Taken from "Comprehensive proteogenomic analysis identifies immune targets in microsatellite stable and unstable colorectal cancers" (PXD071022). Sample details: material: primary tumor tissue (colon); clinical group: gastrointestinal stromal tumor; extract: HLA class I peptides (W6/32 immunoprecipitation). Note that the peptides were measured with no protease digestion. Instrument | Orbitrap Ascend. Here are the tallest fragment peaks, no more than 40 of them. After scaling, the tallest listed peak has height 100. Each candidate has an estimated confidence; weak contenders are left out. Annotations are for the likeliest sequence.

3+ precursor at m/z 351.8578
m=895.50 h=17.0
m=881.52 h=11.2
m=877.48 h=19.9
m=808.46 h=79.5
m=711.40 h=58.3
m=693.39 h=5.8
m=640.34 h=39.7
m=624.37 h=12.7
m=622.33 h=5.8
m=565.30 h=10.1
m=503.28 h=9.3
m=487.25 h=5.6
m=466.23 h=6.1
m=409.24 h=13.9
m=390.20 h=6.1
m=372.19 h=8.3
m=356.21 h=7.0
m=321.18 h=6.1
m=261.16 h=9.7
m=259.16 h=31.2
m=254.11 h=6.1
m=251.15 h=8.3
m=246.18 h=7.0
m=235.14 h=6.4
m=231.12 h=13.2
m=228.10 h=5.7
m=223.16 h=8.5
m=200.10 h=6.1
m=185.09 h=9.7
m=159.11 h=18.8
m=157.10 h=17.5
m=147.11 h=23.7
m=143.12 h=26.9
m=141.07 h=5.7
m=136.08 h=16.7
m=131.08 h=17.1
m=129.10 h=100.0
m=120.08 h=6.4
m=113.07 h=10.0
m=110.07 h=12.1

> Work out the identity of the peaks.
129.10 y1-H2O, 131.08 a2, 136.08 Y immonium, 141.07 b2-H2O, 147.11 y1, 157.10 SP-CO internal, 185.09 SP internal, 228.10 b3-H2O, 246.18 y2, 356.21 y6++, 409.24 y3, 466.23 SSKY internal, 624.37 y5, 693.39 y6-H2O, 711.40 y6, 808.46 y7, 877.48 y8-H2O, 895.50 y8

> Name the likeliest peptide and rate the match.
1. GTSPSSKYVK | very strong
Looks chimeric with: AVLKHIENK, 3+, precursor 351.21. Ions: 261.16 y2, 390.20 y3, 503.28 y4, 640.34 y5, 881.52 y7